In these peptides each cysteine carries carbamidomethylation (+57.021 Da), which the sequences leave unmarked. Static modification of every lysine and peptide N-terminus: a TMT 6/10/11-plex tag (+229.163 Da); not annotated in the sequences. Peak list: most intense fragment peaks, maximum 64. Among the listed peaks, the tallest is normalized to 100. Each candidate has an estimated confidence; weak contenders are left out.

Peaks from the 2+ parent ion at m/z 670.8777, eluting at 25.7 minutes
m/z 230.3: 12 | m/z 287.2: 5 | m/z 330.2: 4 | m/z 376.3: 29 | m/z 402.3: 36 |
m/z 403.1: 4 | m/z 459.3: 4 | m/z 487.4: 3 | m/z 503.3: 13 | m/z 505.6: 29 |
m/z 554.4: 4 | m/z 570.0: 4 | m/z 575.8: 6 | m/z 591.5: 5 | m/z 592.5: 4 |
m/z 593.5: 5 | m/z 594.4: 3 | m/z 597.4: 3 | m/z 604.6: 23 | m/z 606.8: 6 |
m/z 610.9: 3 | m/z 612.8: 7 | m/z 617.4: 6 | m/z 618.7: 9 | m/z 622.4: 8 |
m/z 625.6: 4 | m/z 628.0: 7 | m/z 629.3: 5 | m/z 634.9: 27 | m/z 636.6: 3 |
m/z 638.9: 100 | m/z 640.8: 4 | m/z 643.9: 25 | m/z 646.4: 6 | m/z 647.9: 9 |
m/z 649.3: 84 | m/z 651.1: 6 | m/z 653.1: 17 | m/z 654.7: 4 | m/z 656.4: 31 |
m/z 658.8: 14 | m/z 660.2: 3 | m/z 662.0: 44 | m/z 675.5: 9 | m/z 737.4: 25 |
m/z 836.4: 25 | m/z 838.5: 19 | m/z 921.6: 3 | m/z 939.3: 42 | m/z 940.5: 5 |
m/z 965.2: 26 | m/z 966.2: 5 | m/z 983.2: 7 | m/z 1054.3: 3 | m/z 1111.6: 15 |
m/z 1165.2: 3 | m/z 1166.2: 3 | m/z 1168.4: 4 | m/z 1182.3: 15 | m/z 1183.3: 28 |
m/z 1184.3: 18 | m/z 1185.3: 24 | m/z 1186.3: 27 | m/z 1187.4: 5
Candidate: GDTYAVEK
Estimated probability: 99%
Monoisotopic mass: 1339.7389 Da
Intensity explained: 33%
Backbone bonds with an ion: 7 of 7
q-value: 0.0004
From protein: Protein KHNYN (KHNYN, O15037)
Measured neutral mass: 1339.741 Da
Order taken from the database: none
Annotation: 662.0 is prec-H2O(2+) | 939.3 is y(6) | 402.3 is b(2) | 376.3 is y(1) | 505.6 is y(2) | 836.4 is b(6) | 737.4 is b(5) | 604.6 is y(3) | 838.5 is y(5) | 503.3 is b(3) | 675.5 is y(4) | 287.2 is b(1) | 403.1 is b(2) isotope | 921.6 is y(6)-H2O | 487.4 is y(2)-H2O

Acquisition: Sample from Homo sapiens. The sample: run type: fraction series; material: hiPSC-derived pancreatic endocrine cells and adult pancreatic islets (mixed in TMT pool); extract: basic pH reversed-phase peptide fraction. Proteolysis was carried out with trypsin. The instrument in this experiment was Orbitrap Fusion; ions were fragmented by CID. MS2 resolution: low (0.5 m/z tolerance).